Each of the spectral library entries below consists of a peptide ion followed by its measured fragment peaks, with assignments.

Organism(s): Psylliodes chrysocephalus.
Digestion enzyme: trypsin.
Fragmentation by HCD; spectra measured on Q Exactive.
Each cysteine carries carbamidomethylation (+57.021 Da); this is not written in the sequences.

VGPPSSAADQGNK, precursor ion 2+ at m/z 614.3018
110.07	12	?
127.09	10	int. GP-CO
129.10	10	a2
147.11	3	y1
155.08	6	int. GP
195.54	1	?
236.68	2	?
244.13	2	y2-NH3
249.10	2	?
254.15	2	b3
266.13	5	?
407.11	2	?
446.23	8	y4
487.73	14	y10^2+
508.71	2	?
509.70	2	?
517.21	3	?
517.71	21	?
527.26	2	y11-H2O^2+
536.26	100	y11^2+
549.71	8	?
561.27	2	y5
562.29	30	?
564.23	3	?
564.76	10	y12^2+
568.26	2	?
572.75	3	?
581.27	2	?
581.76	35	?
626.28	4	?
703.34	2	y7
790.37	2	y8
858.45	3	?
877.39	8	y9
974.45	28	y10
1128.53	2	y12
Match confidence: 99%